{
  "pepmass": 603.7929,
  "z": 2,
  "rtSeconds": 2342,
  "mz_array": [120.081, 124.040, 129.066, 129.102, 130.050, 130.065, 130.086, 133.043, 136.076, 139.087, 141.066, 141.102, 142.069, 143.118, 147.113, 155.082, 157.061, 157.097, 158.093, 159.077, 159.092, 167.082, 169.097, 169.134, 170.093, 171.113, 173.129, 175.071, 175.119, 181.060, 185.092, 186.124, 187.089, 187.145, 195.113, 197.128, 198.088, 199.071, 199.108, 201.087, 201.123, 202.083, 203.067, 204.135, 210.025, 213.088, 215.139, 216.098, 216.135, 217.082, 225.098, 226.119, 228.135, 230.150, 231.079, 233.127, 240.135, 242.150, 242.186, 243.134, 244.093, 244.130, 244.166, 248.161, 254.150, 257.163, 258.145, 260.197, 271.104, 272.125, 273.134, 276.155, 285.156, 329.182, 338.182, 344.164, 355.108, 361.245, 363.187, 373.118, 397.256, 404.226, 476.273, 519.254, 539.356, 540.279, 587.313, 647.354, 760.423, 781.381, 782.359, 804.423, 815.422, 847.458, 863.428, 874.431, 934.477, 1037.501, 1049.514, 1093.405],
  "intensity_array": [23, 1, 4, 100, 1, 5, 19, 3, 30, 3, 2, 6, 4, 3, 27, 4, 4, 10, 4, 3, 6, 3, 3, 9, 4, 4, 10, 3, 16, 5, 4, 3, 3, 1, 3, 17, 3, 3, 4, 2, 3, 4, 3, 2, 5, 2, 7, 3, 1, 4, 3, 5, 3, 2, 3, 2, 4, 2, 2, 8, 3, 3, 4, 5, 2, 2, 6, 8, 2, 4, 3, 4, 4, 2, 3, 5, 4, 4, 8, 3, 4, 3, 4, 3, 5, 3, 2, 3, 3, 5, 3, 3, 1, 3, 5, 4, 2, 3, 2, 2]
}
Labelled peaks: 129.102 [y1-H2O] | 130.086 [y1-NH3] | 136.076 [imm. Y] | 147.113 [y1] | 169.134 [a2] | 197.128 [b2] | 242.186 [y2-H2O] | 260.197 [y2] | 338.182 [internal SHL] | 344.164 [b3] | 397.256 [y3] | 647.354 [y5] | 863.428 [y7]
Best candidate: (+26.02)-LGM(+15.99)TDYSHLK - probable
Theoretical neutral mass: 1205.5751 Da | Precursor error: -3.2 ppm | Matched intensity: 40% | Cleavages seen: 6 of 9 | Protein: DNA-directed RNA polymerase subunit alpha (rpoA, Q73PK8) | Measured neutral mass: 1205.571 Da | Residues the ladder does not order: L1-G2, T4-D5, Y6-S7

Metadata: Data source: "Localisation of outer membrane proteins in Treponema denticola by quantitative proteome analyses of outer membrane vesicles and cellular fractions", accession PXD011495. The biological source of the sample is Treponema denticola ATCC 35405. The sample: strain: ATCC 35405. The protease used was trypsin. Instrument = Q Exactive.